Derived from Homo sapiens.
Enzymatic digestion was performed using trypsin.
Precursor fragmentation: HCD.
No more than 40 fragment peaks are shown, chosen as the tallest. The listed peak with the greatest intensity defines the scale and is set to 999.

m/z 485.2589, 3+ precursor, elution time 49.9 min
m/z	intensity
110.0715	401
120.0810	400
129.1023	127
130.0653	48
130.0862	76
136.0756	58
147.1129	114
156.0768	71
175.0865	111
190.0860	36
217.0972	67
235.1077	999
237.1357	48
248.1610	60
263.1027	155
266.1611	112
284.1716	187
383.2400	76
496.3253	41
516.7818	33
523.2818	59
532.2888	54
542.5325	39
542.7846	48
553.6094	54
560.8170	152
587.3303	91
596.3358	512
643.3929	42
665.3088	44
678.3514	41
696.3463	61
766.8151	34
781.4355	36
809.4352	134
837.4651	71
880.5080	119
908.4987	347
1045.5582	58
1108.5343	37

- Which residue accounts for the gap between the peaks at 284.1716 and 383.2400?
  For a gap of 99.0684, the match is valine (V), with residue mass 99.0684.

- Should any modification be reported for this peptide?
  No, none to report.

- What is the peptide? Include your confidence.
  #1 DFAYRSAFIVHK [99%]

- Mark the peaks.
  imm. H (110.0715); imm. F (120.0810); y1-H2O (129.1023); y1-NH3 (130.0862); imm. Y (136.0756); y1 (147.1129); a2 (235.1077); int(VH) (237.1357); b2 (263.1027); y2-H2O (266.1611); y2 (284.1716); y3 (383.2400); y4 (496.3253); y9^2 (560.8170); y10-H2O^2 (587.3303); y10^2 (596.3358); y5 (643.3929)

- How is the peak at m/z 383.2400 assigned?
  The peak at m/z 383.2400 belongs to y3, i.e. the last 3 residues (VHK), charge 1+.

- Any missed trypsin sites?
  The peptide has 1, after R5.

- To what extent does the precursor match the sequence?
  theoretical_mz=485.2577; error=+2.4 ppm.

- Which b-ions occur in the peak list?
  b2.